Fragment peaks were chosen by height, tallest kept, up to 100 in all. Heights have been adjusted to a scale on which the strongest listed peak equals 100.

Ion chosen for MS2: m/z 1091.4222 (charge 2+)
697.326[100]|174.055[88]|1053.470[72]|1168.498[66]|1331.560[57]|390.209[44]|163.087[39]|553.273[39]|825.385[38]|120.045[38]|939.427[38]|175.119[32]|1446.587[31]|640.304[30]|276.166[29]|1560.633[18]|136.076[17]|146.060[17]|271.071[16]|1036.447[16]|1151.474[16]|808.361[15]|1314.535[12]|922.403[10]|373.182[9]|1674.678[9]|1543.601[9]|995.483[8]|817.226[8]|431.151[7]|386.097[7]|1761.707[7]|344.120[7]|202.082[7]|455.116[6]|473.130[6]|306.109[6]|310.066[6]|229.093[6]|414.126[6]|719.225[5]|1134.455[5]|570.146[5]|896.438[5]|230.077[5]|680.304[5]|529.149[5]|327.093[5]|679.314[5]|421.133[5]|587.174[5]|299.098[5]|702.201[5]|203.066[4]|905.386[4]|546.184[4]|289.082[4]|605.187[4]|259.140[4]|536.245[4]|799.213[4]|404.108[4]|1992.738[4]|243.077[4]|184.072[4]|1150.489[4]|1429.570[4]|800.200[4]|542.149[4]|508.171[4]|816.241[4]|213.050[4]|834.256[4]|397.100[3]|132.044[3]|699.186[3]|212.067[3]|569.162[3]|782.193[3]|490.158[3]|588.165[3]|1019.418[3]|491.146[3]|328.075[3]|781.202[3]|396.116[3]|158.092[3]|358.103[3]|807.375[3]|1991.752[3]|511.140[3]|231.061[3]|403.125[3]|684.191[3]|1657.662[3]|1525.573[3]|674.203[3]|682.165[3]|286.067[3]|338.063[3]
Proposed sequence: W[Trp->Kynurenin]DDSNNDYDNNQGSYNTR
How sure: strong, 90%
Next best: -
Chemical formula: C87H120N28O39
Theoretical neutral mass: 2180.8267 Da
Mass error: +1.4 ppm
Share of listed intensity explained: 71%
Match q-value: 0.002
Measured neutral mass: 2180.830 Da
Order not fixed by the main ion series: none
Annotated peaks:
imm(Y): 136.08
y1-NH3: 158.09
a1: 163.09
y1: 175.12
int. SN-H2O: 184.07
int. SN: 202.08
int. DS: 203.07
int. NN: 229.09
int. ND: 230.08
int. DD: 231.06
y2-NH3: 259.14
y2: 276.17
b2: 306.11
int. NND: 344.12
y3-NH3: 373.18
y3: 390.21
b3-H2O: 403.13
b3: 421.13
int. DSNN: 431.15
b4-H2O: 490.16
b4: 508.17
y4-NH3: 536.25
y4: 553.27
b5-NH3: 605.19
y5: 640.30
y6-H2O: 679.31
y6-NH3: 680.30
y6: 697.33
b6-NH3: 719.23
y7-H2O: 807.38
y7-NH3: 808.36
y7: 825.39
b7-NH3: 834.26
y8-NH3: 922.40
y8: 939.43
y9-NH3: 1036.45
y9: 1053.47
y10-H2O: 1150.49
y10-NH3: 1151.47
y10: 1168.50
y11-NH3: 1314.54
y11: 1331.56
y12-NH3: 1429.57
y12: 1446.59
y13-NH3: 1543.60
y13: 1560.63
y14: 1674.68
y15: 1761.71
y17: 1991.75

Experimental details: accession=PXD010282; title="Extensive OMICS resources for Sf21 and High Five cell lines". The study's record names Spodoptera frugiperda and Trichoplusia ni. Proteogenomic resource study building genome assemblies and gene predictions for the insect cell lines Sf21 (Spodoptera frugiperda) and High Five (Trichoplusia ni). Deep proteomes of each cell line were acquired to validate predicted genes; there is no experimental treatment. Recorded for this sample: strain: Sf21; material: cells; extract: tryptic peptides, high pH reversed-phase prefractionated; method: MaxQuant Andromeda peak list, HCD FTMS. Proteolysis: trypsin. Peaks come from MaxQuant's processed lists, in which most multiply charged fragments are given as 1+.